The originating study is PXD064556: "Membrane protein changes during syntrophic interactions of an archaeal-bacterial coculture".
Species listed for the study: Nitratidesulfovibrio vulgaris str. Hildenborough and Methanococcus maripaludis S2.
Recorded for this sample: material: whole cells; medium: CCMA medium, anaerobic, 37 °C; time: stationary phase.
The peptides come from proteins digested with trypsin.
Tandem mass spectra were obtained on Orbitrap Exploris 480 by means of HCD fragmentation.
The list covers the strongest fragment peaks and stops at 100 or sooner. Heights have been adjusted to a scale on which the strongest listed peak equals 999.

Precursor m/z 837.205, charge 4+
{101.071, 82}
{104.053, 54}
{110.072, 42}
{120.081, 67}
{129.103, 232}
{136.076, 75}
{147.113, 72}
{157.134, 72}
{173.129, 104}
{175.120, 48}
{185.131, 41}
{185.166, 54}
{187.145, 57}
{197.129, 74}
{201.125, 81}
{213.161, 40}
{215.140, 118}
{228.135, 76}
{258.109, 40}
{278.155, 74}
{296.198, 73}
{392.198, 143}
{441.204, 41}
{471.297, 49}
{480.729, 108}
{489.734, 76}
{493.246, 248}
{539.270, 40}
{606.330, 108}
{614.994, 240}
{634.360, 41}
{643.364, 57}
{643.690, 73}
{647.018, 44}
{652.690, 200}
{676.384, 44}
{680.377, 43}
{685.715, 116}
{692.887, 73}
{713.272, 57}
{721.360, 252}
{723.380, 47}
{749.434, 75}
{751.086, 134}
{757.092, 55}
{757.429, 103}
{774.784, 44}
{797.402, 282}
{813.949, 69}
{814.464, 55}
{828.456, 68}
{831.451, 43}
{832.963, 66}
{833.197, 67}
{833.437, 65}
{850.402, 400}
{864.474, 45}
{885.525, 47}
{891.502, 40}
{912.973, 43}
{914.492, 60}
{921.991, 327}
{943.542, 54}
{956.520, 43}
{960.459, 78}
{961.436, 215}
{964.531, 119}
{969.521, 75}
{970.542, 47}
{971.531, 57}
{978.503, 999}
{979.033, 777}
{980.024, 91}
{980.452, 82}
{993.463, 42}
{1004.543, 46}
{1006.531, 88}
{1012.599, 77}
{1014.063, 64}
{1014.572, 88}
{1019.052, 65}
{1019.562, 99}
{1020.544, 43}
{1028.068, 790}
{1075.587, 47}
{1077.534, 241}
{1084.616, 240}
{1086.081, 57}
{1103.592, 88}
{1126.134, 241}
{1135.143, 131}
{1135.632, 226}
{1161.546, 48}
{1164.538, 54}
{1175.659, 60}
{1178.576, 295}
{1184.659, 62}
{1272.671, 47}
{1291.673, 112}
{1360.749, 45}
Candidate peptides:
  KKDVYSGLDKHLIETDLVLTVQEDITNMK 99%
Mods: none | Elemental formula: C147H245N37O49S | Monoisotopic mass: 3344.7538 Da | Matched intensity: 59% | Bond coverage: 22 of 28 | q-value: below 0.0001 | Protein match: Small ribosomal subunit protein uS13 (rps13, Q6LXN1) | Residues: 84-112 | Organism: Methanococcus maripaludis | Observed mass: 3344.791 Da | Stretches of unproven order: D3-V4, S6-L8, K10-L12
Ion assignments:
* 1028.068 = b18++
* 850.402 = y7
* 921.991 = b16++
* 1178.576 = y10
* 721.360 = y6
* 493.246 = y4
* 1126.134 = b20-H2O++
* 1077.534 = y9
* 614.994 = b16+++
* 1084.616 = b19++
* 129.103 = b2++
* 961.436 = y8-NH3
* 652.690 = b17+++
* 392.198 = y3
* 1135.143 = b20++
* 215.140 = internal-LT
* 685.715 = b18+++
* 1291.673 = y11
* 480.729 = y8-H2O++
* 606.330 = y5
* 173.129 = internal-TV-CO
* 757.429 = b20+++ iso1
* 1019.562 = b18-NH3++
* 1006.531 = b9
* 101.071 = imm. Q
* 201.125 = internal-TV
* 960.459 = y8-H2O
* 228.135 = internal-VQ
* 489.734 = y8++
* 749.434 = b13++
* 136.076 = imm. Y
* 969.521 = b17-H2O++
* 197.129 = internal-LT-H2O
* 278.155 = y2
* 692.887 = b12++
* 147.113 = y1
* 813.949 = b14++
* 1019.052 = b18-H2O++
* 1184.659 = b21++
* 1175.659 = b21-H2O++
* 187.145 = internal-LT-CO
* 757.092 = b20+++
* 104.053 = imm. M
* 185.166 = internal-LV-CO
* 471.297 = b4
* 1161.546 = y10-NH3
* 864.474 = b15++
* 912.973 = b16-H2O++
* 110.072 = imm. H
* 634.360 = b5
* 213.161 = internal-LV
* 258.109 = internal-QE
* 891.502 = b8
* 539.270 = y9++